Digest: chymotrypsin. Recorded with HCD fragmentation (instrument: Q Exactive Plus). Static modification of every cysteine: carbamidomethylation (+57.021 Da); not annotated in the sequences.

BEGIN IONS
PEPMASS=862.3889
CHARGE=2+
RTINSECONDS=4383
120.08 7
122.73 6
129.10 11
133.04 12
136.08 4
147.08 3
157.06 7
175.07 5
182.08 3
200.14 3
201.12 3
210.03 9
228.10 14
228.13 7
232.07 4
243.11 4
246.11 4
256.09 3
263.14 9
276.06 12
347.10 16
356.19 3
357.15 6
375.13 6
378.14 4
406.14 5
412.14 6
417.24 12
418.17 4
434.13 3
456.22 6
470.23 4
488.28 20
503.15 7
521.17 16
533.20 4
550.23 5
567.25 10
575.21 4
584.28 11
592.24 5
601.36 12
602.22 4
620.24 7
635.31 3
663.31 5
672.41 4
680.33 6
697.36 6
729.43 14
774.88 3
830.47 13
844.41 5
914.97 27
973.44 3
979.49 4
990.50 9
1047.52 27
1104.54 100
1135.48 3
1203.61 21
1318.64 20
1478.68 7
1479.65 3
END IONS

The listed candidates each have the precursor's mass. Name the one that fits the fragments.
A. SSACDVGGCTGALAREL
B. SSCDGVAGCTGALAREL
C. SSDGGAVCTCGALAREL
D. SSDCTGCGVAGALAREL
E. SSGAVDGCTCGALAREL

The answer is A.

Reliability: high, 99%
Assignments: Imm-C(cam) at 133.04, a2+ at 147.08, b2-H2O+ at 157.06, b2+ at 175.07, b3-H2O+ at 228.10, internal AC at 232.07, b3+ at 246.11, internal CD at 276.06, internal ACD at 347.10, internal CDV at 375.13, a4+ at 378.14, b4+ at 406.14, y3+ at 417.24, internal SACD at 434.13, y4+ at 488.28, b5-H2O+ at 503.15, b5+ at 521.17, a6+ at 592.24, y5+ at 601.36, b6-H2O+ at 602.22, b6+ at 620.24, y6+ at 672.41, y7+ at 729.43, y8+ at 830.47, y9+ at 990.50, y10+ at 1047.52, y11+ at 1104.54, y12+ at 1203.61, y13+ at 1318.64, y14+ at 1478.68